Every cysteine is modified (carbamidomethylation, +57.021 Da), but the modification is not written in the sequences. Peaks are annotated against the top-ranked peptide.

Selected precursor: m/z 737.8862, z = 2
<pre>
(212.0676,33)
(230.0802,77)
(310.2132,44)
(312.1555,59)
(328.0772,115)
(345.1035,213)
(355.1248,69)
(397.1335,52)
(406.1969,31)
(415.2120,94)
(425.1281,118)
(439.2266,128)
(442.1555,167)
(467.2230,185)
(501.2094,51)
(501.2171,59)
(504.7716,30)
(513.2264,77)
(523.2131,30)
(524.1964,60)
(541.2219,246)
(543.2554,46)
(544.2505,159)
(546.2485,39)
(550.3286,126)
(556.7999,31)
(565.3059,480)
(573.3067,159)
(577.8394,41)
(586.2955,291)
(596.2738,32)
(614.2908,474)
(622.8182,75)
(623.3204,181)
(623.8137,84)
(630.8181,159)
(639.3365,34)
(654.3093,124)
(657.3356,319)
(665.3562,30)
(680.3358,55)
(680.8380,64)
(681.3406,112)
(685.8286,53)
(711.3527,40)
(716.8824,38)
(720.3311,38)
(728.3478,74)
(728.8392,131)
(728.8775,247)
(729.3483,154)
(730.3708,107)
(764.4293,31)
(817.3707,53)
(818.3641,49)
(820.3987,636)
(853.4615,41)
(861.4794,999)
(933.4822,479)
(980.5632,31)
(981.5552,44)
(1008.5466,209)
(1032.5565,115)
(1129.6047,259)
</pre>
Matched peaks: y4+ (550.33), y5+ (665.36), y6+ (764.43), y7+ (861.48), y8+ (1008.55), y8++ (504.77), y9++ (573.31), y10++ (630.82), y11++ (681.34), b4+ (467.22), b5+ (614.29), b6+ (711.35), b3-H2O+ (312.16), b5-H2O+ (596.27), a4+ (439.23), a5+ (586.30), parent-H2O++ (728.88), internal-TDHF (501.21)
Top hit: LTDHFPVDYVLR (secure, 99%)
Formula: C69H103N17O19 | Mass error: -2.6 ppm | Bonds covered: 8 of 11 | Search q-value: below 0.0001 | Precursor neutral mass: 1473.758 Da | Order not fixed by the main ion series: Y9-R12

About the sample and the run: Sample organism: Flavobacterium sp. F52. Experimental condition: material: whole cells; medium: minimal A medium with glucose. The enzyme used for digestion was trypsin. What were the spectra measured on? Orbitrap Fusion.